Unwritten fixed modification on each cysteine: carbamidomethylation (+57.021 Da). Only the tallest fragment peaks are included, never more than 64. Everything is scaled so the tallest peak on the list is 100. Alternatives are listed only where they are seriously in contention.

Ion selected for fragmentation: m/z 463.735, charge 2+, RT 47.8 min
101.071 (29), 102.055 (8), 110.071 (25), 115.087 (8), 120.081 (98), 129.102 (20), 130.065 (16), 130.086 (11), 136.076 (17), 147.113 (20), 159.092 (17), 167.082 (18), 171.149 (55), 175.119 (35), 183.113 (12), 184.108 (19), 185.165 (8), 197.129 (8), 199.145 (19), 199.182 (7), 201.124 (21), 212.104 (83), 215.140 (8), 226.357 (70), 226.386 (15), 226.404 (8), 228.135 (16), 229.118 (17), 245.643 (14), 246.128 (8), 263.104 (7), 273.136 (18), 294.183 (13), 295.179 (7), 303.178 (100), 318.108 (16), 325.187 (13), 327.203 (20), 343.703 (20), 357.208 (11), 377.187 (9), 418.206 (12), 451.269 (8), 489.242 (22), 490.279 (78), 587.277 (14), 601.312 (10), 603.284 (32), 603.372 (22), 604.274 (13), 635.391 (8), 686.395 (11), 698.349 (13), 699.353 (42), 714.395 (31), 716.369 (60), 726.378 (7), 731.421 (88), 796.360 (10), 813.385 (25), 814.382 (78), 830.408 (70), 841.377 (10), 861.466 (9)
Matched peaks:
147.113	y1
294.183	y2
698.349	y5
813.385	y6
229.118	b2
129.102	y1-H2O
130.086	y1-NH3
796.360	y6-NH3
201.124	a2
101.071	immonium Q
102.055	immonium E
120.081	immonium F
Peptide matches:
1) IDFEQFK (90%)
PTMs: none; Formula: C44H63N9O13; Calculated monoisotopic mass: 925.4545 Da; Explained intensity: 18%; Cleavages seen: 4 of 6; Protein: TBC1 domain family member 9 (TBC1D9, Q6ZT07); Protein positions: 866-872; Order not fixed by the main ion series: F3-Q5

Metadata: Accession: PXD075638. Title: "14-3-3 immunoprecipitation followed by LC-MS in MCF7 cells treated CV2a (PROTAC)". Sample species: Homo sapiens. The study tests whether a molecular glue-based PROTAC (CV2a), linking a 14-3-3/ERα stabilizer to a VHL ligand, stabilizes the 14-3-3/ERα complex in cells. MCF7 cells were treated with vehicle (DMSO) or 10 µM CV2a for 6 or 24 h, and endogenous 14-3-3 was immunoprecipitated and its interactors were profiled by label-free LC-MS/MS. Conditions of this sample: strain: MCF7; material: cells; extract: pan-14-3-3 immunoprecipitation. Protein digestion was performed with trypsin. For these measurements the instrument was Orbitrap Exploris 480 and fragmentation was done by HCD.